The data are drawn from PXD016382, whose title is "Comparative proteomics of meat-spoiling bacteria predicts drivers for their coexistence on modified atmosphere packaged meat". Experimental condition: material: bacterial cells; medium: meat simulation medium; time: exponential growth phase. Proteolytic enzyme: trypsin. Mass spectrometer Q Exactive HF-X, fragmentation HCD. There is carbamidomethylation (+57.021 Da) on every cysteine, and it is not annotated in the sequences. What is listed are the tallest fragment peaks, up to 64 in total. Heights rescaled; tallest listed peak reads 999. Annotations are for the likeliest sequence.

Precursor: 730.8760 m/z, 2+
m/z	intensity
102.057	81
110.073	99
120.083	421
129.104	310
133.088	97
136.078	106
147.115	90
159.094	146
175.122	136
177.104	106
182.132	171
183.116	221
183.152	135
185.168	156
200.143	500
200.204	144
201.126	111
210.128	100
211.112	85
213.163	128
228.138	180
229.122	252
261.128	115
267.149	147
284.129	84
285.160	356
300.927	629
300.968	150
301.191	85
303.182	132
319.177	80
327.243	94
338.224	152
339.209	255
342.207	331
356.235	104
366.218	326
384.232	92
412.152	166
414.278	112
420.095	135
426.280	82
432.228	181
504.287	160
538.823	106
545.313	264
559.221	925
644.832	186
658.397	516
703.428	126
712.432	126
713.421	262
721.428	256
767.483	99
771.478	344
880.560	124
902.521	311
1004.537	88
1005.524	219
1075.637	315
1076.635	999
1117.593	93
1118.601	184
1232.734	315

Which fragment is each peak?
175.12 is y1 +R; 303.18 is y2 +Q; 432.23 is y3 +E; 545.31 is y4 +L; 658.40 is y5 +L; 771.48 is y6 +I; 902.52 is y7 +M; 412.15 is b4; 559.22 is b5 +F; 102.06 is immonium E; 120.08 is immonium F

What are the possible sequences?
[-17.0265]-QGENFMILLEQR [almost certain]

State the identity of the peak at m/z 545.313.
At m/z 545.313: y4, corresponding to the last 4 residues (LEQR), charge 1+.

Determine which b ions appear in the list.
b4 and b5.